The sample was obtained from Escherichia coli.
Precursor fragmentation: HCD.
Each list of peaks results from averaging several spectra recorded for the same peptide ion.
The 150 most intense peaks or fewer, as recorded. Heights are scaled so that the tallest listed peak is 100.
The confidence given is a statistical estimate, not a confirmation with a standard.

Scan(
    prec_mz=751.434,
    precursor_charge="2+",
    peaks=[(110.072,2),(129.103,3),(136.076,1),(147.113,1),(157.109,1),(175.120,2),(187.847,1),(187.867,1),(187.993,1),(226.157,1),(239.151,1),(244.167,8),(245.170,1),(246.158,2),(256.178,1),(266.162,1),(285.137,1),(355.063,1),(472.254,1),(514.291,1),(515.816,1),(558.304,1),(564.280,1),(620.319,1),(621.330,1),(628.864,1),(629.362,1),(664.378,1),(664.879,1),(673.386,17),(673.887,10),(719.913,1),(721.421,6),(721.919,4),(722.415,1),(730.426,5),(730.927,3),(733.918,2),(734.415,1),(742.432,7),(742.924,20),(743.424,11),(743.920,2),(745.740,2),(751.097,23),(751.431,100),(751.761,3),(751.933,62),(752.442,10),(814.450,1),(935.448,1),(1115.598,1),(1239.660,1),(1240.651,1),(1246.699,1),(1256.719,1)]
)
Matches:
  VRGVLYSVRPEAR (probable)
Molecular formula: C66H112N22O18
Monoisotopic mass: 1500.8525 Da
Share of listed intensity explained: 68%
Bond coverage: 5 of 12
Protein match: Transcription termination/antitermination protein NusA (nusA, P0AFF6)
Residues whose order the peaks leave open: V1-R2, G3-Y6, S7-R9, P10-E11
Assignments:
imm. Y 136.076
y1-H2O 157.109
y1 175.120
b2-NH3 239.151
y2 246.158
b2 256.178
y4 472.254
b9 2+ 515.816
b11 2+ 628.864
b11 2+ iso1 629.362
b12 2+ 664.378
b12 2+ iso1 664.879
p-H2O 2+ 742.432
p-NH3 2+ 742.924
p-NH3 2+ iso1 743.424
p-NH3 2+ iso2 743.920
p 2+ 751.431
p 2+ iso1 751.933
p 2+ iso2 752.442
y7 814.450
y11 1246.699
b11 1256.719